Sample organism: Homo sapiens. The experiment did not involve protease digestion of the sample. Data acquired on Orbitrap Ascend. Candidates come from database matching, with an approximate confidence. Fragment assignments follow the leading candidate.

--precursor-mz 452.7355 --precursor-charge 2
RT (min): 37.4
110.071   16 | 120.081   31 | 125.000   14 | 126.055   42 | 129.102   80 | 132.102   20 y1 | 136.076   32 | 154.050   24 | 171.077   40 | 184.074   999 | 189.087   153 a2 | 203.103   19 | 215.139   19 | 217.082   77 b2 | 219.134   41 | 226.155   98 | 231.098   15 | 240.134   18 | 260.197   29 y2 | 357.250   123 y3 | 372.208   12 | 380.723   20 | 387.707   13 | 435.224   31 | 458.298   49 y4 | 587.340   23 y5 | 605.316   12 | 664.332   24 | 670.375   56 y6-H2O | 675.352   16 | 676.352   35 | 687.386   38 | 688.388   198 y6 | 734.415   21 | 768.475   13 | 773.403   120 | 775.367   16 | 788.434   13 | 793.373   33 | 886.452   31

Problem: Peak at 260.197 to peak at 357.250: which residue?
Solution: Measured gap 97.053 versus residue mass 97.053: a match to proline (P).

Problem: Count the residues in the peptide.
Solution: Length: 8 residues.

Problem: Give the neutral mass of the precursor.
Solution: The neutral mass is 903.456 Da, from (m/z − 1.00728) × 2.

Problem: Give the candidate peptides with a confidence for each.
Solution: SETETPKL
Estimated confidence: confident, 99%
Not ruled out: none in contention